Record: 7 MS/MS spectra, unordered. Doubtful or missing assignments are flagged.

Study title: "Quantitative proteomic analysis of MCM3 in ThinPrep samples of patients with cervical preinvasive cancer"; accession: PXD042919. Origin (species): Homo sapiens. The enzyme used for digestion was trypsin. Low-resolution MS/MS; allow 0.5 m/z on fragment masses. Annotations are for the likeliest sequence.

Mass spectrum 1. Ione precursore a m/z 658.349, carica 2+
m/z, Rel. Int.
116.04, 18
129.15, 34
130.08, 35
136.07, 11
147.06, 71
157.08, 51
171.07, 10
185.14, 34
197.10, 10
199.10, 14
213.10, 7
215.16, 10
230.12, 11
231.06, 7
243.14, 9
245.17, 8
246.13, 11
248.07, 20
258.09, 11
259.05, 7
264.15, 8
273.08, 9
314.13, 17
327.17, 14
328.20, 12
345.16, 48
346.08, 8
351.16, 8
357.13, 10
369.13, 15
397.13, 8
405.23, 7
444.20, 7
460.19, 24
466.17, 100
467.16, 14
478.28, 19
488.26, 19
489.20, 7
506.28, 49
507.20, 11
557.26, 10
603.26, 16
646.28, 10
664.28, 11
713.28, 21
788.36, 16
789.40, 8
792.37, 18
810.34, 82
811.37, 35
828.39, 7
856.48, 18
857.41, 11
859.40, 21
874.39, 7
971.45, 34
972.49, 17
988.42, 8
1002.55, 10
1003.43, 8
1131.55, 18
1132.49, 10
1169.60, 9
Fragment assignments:
m/z 147.06: y1 +Q
m/z 248.07: y2 +T
m/z 345.16: y3 +P
m/z 460.19: y4 +D
m/z 713.28: y7 +PGV
m/z 810.34: y8 +P
m/z 506.28: b4
m/z 603.26: b5 +P
m/z 856.48: b8 +PGV
m/z 971.45: b9 +D
m/z 1169.60: b11 +PT
m/z 129.15: y1-18
m/z 230.12: y2-18
m/z 327.17: y3-18
m/z 792.37: y8-18
m/z 488.26: b4-18
m/z 264.15: a2
m/z 478.28: a4
m/z 828.39: a8
m/z 136.07: imm. Y
m/z 507.20: b4 iso1
m/z 811.37: y8 iso1
m/z 857.41: b8 iso1
m/z 972.49: b9 iso1
Candidates:
1) KYTLPPGVDPTQ, 0.99

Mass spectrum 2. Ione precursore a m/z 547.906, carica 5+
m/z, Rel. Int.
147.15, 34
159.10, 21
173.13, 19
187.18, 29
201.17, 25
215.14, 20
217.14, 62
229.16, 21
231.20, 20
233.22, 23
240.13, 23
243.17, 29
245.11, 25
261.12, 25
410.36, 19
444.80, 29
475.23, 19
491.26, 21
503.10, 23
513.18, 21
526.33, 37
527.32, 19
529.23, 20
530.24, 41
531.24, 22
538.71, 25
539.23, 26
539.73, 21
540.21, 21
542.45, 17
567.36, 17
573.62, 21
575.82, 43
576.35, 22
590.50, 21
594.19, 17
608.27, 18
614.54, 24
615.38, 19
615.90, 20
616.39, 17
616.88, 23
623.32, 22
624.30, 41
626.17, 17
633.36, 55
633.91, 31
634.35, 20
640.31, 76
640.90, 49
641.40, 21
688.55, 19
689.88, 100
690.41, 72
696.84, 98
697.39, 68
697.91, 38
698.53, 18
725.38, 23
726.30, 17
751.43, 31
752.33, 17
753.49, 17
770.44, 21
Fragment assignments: nothing assigned
Candidates: unknown

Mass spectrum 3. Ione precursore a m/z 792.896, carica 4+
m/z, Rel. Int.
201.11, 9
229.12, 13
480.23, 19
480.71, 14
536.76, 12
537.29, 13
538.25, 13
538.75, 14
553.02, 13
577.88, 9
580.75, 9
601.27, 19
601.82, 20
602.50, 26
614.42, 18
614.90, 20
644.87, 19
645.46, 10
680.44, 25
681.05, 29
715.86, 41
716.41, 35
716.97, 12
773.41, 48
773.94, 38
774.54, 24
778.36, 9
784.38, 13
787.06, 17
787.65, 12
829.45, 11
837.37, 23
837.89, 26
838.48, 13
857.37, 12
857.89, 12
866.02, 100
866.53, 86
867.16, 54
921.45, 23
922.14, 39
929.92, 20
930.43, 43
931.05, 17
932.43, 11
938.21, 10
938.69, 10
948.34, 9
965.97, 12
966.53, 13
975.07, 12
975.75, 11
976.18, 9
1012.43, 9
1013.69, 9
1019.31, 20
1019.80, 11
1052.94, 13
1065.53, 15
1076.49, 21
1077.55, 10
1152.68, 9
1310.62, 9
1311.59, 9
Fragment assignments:
m/z 537.29: y9^2+
m/z 644.87: y11^2+ +QS
m/z 680.44: y12^2+ +A
m/z 715.86: y13^2+ +A
m/z 773.41: y14^2+ +D
m/z 837.37: y15^2+ +Q
m/z 866.02: y16^2+ +G
m/z 577.88: y16^3+
m/z 929.92: y17^2+ +Q
m/z 965.97: y18^2+ +A
m/z 1052.94: y20^2+ +SS
m/z 1019.31: y29^3+
m/z 229.12: b2 +LD
m/z 778.36: b7
m/z 966.53: b9 +TS
m/z 1065.53: b10 +V
m/z 1152.68: b11 +S
m/z 1310.62: b13 +SA
m/z 201.11: a2
Candidates:
1) LDQGNLHTSVSSAQGQDAAQSE(+14.02)EKRGITAR, 0.30
2) LDQGNLHTSVSSAQGQDAAQSEE(+14.02)KRGITAR, 0.30
3) LDQGNLHTSVSSAQGQDAAQSEEKR(+14.02)GITAR, 0.20
4) LDQGNLHTSVSSAQGQDAAQSEEK(+14.02)RGITAR, 0.05
5) something else, 0.15
These differ only in where the modification sits.

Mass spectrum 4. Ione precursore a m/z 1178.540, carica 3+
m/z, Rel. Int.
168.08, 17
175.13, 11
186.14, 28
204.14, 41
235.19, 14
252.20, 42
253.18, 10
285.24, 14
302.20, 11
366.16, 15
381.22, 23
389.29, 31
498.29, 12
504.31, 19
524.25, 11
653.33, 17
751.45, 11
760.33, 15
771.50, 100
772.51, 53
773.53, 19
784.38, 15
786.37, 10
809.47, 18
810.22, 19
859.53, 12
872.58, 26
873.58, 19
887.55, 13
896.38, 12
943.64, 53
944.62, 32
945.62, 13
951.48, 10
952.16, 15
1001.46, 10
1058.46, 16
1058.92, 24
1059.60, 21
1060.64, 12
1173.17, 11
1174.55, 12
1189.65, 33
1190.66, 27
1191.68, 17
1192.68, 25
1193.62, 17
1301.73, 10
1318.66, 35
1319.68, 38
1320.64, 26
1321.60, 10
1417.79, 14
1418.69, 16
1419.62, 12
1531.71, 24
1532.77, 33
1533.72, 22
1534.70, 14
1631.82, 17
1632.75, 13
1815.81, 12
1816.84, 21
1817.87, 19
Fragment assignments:
m/z 175.13: y1 +R
m/z 389.29: y3 +LT
m/z 504.31: y4 +D
m/z 771.50: y7 +PGI
m/z 872.58: y8 +T
m/z 943.64: y9 +A
m/z 1058.46: y10 +D
m/z 1189.65: y11 +M
m/z 1318.66: y12 +E
m/z 1417.79: y13 +V
m/z 1532.77: y14 +N(+0.98)
m/z 1631.82: y15 +V
m/z 1816.84: y17 +GQ
m/z 252.20: b2 +NH
m/z 381.22: b3 +E
m/z 786.37: b6 +EEM(+15.99)
m/z 760.33: b12^2+
m/z 810.22: b13^2+ +V
m/z 859.53: b14^2+ +V
m/z 952.16: b16^2+ +GQ
m/z 1001.46: b17^2+ +V
m/z 1058.92: b18^2+ +N(+0.98)
m/z 235.19: b2-17
m/z 896.38: b7-18
m/z 1301.73: y24-18^2+ or y12-17
m/z 772.51: y7 iso1
m/z 944.62: y9 iso1
m/z 1190.66: y11 iso1
m/z 1533.72: y14 iso1
m/z 1632.75: y15 iso1
m/z 1817.87: y17 iso1
Candidates:
1) NHEEEM(+15.99)KEFSNQVVGQVN(+0.98)VEMDATPGIDLTR, 0.90

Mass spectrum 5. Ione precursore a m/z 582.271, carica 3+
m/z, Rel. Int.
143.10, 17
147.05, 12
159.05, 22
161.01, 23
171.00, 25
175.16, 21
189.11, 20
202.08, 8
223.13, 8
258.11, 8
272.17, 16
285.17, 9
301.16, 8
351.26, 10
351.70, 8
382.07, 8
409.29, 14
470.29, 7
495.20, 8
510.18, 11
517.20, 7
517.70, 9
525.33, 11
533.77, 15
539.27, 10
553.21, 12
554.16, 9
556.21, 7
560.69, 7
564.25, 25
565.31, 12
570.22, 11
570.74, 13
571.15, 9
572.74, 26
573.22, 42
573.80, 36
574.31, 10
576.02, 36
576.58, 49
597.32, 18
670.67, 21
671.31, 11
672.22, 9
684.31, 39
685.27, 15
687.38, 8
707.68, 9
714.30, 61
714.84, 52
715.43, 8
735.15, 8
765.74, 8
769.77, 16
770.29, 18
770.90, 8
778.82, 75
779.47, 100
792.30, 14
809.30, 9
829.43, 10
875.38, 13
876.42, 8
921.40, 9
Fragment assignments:
m/z 175.16: y1 +R
m/z 272.17: y2 +P
m/z 409.29: y3 +H
m/z 510.18: y4 +T
m/z 597.32: y5 +S
m/z 684.31: y6 +S
m/z 564.25: y9^2+ +QEW
m/z 671.31: y11^2+ +GR
m/z 714.30: y12^2+ +S
m/z 778.82: y13^2+ +E
m/z 829.43: y14^2+ +T
m/z 189.11: b2 +ST
m/z 875.38: b8
m/z 161.01: a2
m/z 576.58: precursor-18^3+
m/z 159.05: imm. W
m/z 685.27: y6 iso1
m/z 876.42: b8 iso1
Candidates:
1) STESGRQEWSSTHPR, 0.99

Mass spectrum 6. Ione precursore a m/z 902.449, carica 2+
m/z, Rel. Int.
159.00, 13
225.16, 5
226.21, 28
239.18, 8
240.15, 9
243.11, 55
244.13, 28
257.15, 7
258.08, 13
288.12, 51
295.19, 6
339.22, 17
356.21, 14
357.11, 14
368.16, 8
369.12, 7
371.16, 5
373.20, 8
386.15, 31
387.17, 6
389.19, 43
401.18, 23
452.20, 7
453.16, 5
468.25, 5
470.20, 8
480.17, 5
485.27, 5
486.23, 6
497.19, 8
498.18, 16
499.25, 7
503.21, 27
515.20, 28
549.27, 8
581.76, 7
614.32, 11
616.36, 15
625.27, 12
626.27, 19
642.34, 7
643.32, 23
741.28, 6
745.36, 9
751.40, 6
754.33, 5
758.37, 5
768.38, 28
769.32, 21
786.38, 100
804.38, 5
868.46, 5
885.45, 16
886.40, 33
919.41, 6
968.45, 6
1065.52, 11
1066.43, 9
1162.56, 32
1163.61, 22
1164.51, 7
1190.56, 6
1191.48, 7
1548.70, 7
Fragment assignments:
m/z 614.32: y5
m/z 968.45: y8 +PQE
m/z 1065.52: y9 +P
m/z 1162.56: y10 +P
m/z 581.76: y10^2+
m/z 257.15: b2 +KQ
m/z 642.34: b5 +PC(+57.02)Q
m/z 1190.56: b10
m/z 226.21: y2-18
m/z 339.22: y3-18
m/z 239.18: b2-18
m/z 240.15: b2-17
m/z 497.19: b4-17
m/z 625.27: b5-17
m/z 486.23: a4
m/z 1066.43: y9 iso1
m/z 1163.61: y10 iso1
Candidates:
1) KQPC(+57.02)QPPPQEPC(+57.02)IPK, 0.90

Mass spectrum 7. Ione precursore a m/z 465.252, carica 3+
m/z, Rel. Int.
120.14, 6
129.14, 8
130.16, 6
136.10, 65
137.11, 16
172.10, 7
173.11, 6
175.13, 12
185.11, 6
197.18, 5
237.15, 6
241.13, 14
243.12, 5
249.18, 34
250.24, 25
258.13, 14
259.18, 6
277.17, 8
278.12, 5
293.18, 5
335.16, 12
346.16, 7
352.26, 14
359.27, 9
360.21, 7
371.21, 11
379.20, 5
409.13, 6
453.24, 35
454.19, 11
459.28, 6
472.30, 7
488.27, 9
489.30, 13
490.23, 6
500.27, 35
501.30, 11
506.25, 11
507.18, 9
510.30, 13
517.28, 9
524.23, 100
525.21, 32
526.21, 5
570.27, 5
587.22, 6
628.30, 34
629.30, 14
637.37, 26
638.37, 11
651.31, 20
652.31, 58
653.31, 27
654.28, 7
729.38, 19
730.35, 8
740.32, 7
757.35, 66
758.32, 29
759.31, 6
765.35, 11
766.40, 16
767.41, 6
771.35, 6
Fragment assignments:
m/z 352.26: y2 +YR(+14.02)
m/z 453.24: y3 +T
m/z 524.23: y4 +A
m/z 637.37: y5 +I
m/z 766.40: y6 +E
m/z 258.13: b2 +TR
m/z 371.21: b3 +L
m/z 500.27: b4 +E
m/z 628.30: b5 +Q
m/z 757.35: b6 +E
m/z 379.20: b6^2+
m/z 172.10: y1-17
m/z 335.16: y2-17
m/z 506.25: y4-18
m/z 241.13: b2-17
m/z 740.32: b6-17
m/z 472.30: a4
m/z 136.10: imm. Y
m/z 454.19: y3 iso1
m/z 501.30: b4 iso1
m/z 525.21: y4 iso1
m/z 629.30: b5 iso1
m/z 638.37: y5 iso1
m/z 758.32: b6 iso1
m/z 767.41: y6 iso1
Candidates:
1) TRLEQEIATYR(+14.02), 0.80
2) something else, 0.20